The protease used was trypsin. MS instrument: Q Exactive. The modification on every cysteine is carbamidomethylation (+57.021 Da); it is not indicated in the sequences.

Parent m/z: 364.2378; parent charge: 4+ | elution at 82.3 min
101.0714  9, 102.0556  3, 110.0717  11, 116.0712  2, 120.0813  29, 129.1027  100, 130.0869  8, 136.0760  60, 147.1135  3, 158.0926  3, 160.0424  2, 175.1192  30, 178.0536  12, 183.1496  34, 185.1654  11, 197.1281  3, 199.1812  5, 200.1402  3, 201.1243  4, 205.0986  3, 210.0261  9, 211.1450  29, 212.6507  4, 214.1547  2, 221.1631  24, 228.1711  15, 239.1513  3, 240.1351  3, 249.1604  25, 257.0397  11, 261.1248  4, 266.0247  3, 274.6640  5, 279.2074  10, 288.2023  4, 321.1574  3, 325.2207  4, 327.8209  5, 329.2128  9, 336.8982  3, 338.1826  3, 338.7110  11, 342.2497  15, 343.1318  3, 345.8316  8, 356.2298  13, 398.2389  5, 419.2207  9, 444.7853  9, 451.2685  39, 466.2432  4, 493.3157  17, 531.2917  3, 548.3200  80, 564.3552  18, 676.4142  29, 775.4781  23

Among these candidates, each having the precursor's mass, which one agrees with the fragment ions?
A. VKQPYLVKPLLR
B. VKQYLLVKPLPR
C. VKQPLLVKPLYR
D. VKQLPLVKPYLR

Option D: VKQLPLVKPYLR. Ion matches (b and y): 4 for A, 3 for B, 11 for C and 13 for D.

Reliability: 0.99
Ions assigned:
y1 175.1192
y2 288.2023
y3 451.2685
y4 548.3200
y4(2+) 274.6640
y5 676.4142
y5(2+) 338.7110
y6 775.4781
y7(2+) 444.7853
y8(2+) 493.3157
y8(3+) 329.2128
b2 228.1711
b3 356.2298
y1-NH3 158.0926
y4-NH3 531.2917
b2-NH3 211.1450
internal PY 261.1248
Imm-Q 101.0714
Imm-Y 136.0760